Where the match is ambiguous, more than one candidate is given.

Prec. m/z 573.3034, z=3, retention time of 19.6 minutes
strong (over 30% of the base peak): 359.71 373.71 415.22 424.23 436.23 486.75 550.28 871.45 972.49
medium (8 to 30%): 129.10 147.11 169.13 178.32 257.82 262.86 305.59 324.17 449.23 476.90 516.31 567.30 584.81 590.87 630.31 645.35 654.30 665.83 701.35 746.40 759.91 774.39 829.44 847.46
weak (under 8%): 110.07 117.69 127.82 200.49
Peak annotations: immonium H at 110.07; y1-H2O at 129.10; y1 at 147.11; b6++ at 324.17; b7++ at 373.71; b8-H2O++ at 415.22; b8++ at 424.23; y9++ at 436.23; y10++ at 486.75; y6 at 516.31; b5 at 550.28; precursor-H2O+++ at 567.30; y12++ at 584.81; b12++ at 630.31; y7 at 645.35; b13++ at 665.83; b14++ at 701.35; b7 at 746.40; y15++ at 759.91; y8 at 774.39; b8-H2O at 829.44; b8 at 847.46; y9 at 871.45; y10 at 972.49
Best candidate: AQGRHPVTPEEGAAVAK (99%)
Calculated monoisotopic mass: 1716.8907 Da | Cleavages seen: 12 of 16 | Stretches of unproven order: A1-Q2, G3-H5, V15-A16

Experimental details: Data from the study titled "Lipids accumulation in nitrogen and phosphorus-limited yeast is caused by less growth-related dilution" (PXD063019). Species listed for the study: Yarrowia lipolytica and Rhodotorula toruloides. Proteolysis was carried out with trypsin. The peptide ions were fragmented by HCD.